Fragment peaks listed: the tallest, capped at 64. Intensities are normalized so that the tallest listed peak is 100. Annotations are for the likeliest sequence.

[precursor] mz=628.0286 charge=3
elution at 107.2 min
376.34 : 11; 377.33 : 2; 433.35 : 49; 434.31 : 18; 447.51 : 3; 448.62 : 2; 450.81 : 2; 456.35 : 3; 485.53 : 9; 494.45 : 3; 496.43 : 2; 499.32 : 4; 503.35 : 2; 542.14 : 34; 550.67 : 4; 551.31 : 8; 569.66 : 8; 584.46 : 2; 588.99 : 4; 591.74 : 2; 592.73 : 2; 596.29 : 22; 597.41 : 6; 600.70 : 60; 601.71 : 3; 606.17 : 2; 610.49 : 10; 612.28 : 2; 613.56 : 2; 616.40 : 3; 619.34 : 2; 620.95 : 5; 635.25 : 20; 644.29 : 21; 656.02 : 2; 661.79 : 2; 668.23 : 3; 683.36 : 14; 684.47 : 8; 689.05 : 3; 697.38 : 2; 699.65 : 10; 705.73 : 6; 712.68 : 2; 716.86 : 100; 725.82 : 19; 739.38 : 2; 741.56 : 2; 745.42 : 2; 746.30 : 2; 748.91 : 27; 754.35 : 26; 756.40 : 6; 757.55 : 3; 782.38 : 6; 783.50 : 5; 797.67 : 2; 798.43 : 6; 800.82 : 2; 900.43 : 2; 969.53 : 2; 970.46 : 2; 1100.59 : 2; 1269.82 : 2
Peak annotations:
y1	376.34
y1 13C	377.33
y2	433.35
y2 13C	434.31
b8-H2O++	485.53
b8++	494.45
b9-H2O++	542.14
y3	596.29
y3 13C	597.41
b10++	600.70
y9++	612.28
b11-H2O++ or b11-NH3++	635.25
b11++	644.29
y4	683.36
y4 13C	684.47
b12-H2O++	716.86
b12++	725.82
y12++	748.91
b13++	754.35
y5	782.38
y13++	798.43
b7	900.43
b8-H2O	969.53
b9	1100.59
Shortlist:
* (+229.16)-GVSADQISIVSYGK(+229.16), almost certain
Molecular formula: C78[13C]8H142N18[15N]2O26; Monoisotopic mass: 1881.0613 Da; Mass error: +1.4 ppm; Intensity explained: 78%; Cleavages seen: 10 of 13; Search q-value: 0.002; Precursor neutral mass: 1881.064 Da

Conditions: Digestion protease: trypsin. Fragmentation: CID; instrument: Orbitrap Fusion Lumos. The fragment scans are low resolution (about ±0.5 m/z).